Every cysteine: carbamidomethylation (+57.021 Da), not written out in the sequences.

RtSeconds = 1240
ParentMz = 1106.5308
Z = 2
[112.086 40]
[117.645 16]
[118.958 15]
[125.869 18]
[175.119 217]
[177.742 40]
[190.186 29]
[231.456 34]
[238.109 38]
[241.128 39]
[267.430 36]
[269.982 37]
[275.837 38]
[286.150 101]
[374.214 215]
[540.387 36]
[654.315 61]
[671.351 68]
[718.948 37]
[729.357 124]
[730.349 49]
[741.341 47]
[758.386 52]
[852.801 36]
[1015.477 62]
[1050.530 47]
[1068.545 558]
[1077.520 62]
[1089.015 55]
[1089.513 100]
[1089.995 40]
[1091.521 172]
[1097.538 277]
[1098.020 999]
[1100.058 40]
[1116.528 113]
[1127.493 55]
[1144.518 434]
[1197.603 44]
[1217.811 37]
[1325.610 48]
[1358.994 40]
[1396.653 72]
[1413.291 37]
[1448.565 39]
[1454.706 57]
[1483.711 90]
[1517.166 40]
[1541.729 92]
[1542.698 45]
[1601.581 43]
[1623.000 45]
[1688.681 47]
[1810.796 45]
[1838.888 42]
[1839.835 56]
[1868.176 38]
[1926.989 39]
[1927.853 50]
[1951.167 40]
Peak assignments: 175.119: y1 +R | 374.214: y3 +AQ | 671.351: y6 +PAE | 758.386: y7 +S | 1068.545: y11 | 1197.603: y12 +E | 1483.711: y15 +SAQ | 286.150: b2 +RE | 729.357: b6 | 1015.477: b9 +SAQ | 1144.518: b10 +E | 1454.706: b14 | 1541.729: b15 +S | 1838.888: b18 +PAE | 654.315: y6-NH3 | 741.341: y7-NH3 | 1050.530: y11-H2O | 1810.796: y18-NH3 | 1127.493: b10-NH3 | 1116.528: a10 | 1097.538: prec-H2O(2+) | 1098.020: prec-NH3(2+) | 112.086: R-NH3 immonium
Putative peptide: REVQSESAQEPGGVSPAEAQR
Estimated probability: 0.90
Modifications: none; Calculated monoisotopic mass: 2211.0516 Da; Backbone bonds with an ion: 8 of 20; Observed mass: 2211.047 Da; Order taken from the database: R1-E2, V3-E6, S7-Q9, P11-V14, P16-E18, A19-Q20

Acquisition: The spectra were recorded with HCD fragmentation. Material: synthetic peptides.